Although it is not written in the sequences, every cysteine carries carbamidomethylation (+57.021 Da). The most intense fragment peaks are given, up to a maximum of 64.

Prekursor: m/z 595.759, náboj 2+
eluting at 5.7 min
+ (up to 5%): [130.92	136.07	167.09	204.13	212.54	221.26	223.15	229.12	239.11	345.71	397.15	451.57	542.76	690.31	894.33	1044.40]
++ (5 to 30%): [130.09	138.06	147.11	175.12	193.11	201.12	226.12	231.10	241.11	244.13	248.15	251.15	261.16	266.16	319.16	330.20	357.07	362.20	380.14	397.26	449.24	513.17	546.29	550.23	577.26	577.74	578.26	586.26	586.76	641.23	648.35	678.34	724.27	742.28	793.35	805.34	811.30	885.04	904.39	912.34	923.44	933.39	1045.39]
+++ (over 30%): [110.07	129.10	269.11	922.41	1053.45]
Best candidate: HMEDQTSTNK (confident)
Modified residues: none
Elemental formula: C46H75N15O20S
Share of listed intensity explained: 55%
Cleavages seen: 8 of 9
Organism: Saccharomyces cerevisiae
Specificity: one end was not made by the enzyme
Marked peaks: 110.07: H immonium, 129.10: y_1-H2O, 130.09: y_1-NH3, 147.11: y_1, 241.11: a_2, 244.13: y_2-NH3, 261.16: y_2, 269.11: b_2, 362.20: y_3, 380.14: b_3-H2O, 449.24: y_4, 513.17: b_4, 641.23: b_5, 678.34: y_6, 724.27: b_6-H2O, 742.28: b_6, 811.30: b_7-H2O, 922.41: y_8, 1044.40: b_9, 1053.45: y_9

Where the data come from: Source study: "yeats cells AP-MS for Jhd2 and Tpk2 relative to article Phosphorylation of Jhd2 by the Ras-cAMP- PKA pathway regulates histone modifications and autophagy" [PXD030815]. The biological source of the sample is Saccharomyces cerevisiae. Recorded for this sample: material: affinity-purified protein complexes from cell lysate; medium: YPD rich medium; time: grown to OD600 1.0; extract: anti-FLAG or IgG bead affinity purification, on-bead trypsin digest. Proteins were digested with trypsin. Fragmentation: HCD; instrument: Q Exactive HF.